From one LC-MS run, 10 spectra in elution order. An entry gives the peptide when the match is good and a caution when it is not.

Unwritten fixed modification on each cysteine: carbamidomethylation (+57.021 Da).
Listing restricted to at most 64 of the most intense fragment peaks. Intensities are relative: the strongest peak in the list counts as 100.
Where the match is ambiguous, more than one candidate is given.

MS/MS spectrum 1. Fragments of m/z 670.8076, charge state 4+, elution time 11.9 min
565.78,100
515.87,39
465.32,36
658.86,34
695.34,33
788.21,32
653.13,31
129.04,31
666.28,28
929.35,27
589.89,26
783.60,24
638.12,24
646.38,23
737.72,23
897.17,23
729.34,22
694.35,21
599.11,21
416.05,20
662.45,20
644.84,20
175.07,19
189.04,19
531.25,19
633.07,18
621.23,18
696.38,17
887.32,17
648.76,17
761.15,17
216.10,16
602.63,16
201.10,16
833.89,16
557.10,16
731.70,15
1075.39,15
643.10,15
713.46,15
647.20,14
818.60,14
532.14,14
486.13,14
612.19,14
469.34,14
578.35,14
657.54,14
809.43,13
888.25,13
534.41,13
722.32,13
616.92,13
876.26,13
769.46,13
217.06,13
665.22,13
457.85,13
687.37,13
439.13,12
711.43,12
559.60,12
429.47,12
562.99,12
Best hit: TVHHDTHQSTCTCVQVEQDQLR selected as M+1
Confidence: 85%
Alternative assignments: -
Ions assigned:
y(5): 658.86
y(6): 788.21
b(11)++: 653.13
b(15)++: 897.17
y(3): 416.05
y(1): 175.07
y(4): 531.25
y(7): 887.32
b(2): 201.10
y(13)++: 818.60

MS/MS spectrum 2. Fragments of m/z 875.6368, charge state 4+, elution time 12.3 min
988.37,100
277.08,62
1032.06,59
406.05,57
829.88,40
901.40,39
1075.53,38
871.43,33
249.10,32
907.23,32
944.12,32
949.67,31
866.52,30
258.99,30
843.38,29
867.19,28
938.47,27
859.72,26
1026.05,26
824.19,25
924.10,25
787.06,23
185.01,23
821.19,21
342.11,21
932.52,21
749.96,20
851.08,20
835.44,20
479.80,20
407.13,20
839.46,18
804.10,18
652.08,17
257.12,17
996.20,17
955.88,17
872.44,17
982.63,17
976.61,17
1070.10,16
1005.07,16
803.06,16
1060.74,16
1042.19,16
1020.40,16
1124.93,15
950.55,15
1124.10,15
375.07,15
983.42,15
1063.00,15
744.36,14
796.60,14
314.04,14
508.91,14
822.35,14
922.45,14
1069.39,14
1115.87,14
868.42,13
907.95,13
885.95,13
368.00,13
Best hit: none found

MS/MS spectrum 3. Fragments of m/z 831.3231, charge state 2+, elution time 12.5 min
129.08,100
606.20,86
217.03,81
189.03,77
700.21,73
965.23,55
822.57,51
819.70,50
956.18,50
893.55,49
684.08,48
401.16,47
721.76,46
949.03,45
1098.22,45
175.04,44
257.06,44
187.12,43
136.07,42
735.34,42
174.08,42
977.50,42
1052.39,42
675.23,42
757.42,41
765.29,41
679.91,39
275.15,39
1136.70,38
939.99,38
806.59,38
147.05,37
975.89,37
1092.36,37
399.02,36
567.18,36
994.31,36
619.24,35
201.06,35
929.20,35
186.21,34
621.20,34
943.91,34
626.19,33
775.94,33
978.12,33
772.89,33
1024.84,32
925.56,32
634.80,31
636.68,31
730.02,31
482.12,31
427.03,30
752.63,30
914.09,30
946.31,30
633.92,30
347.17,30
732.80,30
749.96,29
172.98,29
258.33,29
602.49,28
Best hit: no reliable match

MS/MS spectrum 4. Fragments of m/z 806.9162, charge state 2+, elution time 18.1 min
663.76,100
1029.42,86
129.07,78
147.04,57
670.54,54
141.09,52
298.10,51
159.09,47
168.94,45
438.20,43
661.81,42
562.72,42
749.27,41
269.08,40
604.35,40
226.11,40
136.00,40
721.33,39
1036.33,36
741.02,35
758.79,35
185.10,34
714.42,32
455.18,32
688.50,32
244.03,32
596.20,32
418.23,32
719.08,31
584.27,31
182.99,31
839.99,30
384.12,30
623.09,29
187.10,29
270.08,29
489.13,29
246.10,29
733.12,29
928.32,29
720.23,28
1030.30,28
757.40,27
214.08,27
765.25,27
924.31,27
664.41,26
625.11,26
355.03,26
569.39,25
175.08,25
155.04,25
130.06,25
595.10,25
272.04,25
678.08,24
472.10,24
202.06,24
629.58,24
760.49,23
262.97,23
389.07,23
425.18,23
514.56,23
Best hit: GTQPAEGGSNILQNVK
Confidence: 95%
Alternative assignments: -
Ions assigned:
y(13)++: 663.76
y(10): 1029.42
y(1)-H2O: 129.07
y(1): 147.04
b(2)-H2O: 141.09
b(2): 159.09
b(5)-NH3: 438.20
b(3)-H2O: 269.08
y(6): 714.42
b(5): 455.18
b(6): 584.27
b(4): 384.12
y(2): 246.10
y(10) 13C: 1030.30

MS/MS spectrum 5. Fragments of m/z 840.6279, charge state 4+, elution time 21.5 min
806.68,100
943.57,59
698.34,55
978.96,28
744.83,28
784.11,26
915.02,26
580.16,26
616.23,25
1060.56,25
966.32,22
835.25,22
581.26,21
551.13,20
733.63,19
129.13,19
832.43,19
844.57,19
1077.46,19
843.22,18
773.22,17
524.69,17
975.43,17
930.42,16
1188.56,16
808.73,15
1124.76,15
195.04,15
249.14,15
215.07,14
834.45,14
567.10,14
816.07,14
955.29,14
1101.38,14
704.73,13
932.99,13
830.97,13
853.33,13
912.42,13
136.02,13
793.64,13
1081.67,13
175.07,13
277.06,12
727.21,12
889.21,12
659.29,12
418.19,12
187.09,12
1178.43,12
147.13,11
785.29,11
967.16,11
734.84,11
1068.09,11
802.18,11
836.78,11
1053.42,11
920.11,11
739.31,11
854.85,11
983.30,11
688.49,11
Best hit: no confident match

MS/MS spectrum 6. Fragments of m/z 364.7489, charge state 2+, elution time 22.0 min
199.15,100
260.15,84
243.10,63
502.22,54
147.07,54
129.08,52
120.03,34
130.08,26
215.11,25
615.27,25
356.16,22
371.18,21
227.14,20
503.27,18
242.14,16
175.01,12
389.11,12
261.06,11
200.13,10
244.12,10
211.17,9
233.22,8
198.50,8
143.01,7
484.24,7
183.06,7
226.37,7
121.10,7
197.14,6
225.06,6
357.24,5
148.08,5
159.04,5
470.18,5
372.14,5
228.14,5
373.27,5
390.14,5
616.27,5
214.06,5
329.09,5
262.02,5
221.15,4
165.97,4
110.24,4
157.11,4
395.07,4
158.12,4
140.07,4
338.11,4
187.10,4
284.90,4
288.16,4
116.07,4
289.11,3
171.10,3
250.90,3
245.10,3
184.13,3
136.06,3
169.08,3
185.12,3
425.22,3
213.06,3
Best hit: unknown

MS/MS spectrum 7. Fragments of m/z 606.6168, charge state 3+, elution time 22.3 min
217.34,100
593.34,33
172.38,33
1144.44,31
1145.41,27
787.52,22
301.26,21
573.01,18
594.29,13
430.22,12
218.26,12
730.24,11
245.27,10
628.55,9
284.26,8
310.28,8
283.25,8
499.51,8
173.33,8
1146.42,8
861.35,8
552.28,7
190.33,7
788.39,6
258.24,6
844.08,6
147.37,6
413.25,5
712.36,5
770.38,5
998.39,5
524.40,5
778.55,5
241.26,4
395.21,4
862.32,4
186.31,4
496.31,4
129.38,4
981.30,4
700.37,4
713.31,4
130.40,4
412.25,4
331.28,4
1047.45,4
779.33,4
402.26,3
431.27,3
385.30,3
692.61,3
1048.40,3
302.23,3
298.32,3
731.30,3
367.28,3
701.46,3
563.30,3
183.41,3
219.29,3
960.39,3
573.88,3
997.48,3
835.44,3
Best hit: unassigned

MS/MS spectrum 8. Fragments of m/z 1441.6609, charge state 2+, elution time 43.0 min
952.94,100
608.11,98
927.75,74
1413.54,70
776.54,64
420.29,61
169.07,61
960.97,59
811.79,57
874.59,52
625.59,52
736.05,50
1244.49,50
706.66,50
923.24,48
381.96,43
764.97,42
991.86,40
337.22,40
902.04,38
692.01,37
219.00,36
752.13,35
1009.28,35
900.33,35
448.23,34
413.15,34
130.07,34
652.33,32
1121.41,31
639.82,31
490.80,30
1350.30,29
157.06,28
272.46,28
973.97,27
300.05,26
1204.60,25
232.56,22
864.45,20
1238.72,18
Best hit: unknown

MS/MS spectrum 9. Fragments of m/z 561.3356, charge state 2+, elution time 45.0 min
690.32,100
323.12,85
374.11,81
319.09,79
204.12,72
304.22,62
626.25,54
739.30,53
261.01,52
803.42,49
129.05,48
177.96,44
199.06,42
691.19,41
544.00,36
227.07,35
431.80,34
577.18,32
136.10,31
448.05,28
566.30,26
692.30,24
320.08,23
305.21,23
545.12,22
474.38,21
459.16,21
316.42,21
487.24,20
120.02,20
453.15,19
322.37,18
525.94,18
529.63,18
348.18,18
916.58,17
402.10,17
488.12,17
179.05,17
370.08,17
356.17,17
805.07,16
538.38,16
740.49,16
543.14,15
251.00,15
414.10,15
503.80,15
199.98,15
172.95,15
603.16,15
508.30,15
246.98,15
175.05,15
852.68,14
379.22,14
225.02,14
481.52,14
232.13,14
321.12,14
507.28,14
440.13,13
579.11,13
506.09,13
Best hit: unknown

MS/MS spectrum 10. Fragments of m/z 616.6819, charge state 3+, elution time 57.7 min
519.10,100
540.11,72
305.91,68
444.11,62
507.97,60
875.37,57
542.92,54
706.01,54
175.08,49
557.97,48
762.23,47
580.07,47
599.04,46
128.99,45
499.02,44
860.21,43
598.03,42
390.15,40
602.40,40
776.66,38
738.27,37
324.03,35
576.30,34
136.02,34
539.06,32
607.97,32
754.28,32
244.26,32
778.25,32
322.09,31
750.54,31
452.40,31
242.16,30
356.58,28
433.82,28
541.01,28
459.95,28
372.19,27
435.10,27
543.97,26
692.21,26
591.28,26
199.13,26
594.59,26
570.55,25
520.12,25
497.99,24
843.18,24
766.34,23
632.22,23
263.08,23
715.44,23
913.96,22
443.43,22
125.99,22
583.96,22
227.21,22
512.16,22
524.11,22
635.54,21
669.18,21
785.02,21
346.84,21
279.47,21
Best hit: no peptide assigned

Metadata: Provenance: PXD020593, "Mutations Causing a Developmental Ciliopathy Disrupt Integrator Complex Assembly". Species in the dataset: Drosophila melanogaster and Homo sapiens. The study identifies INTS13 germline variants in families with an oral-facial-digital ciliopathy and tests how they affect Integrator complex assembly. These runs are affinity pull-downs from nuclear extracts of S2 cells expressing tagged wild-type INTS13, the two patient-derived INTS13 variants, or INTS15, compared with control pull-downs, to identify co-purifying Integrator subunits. The protein sample was treated with trypsin for digestion. Acquisition instrument: Orbitrap Fusion. Fragment masses are of low resolution, good to about 0.5 m/z.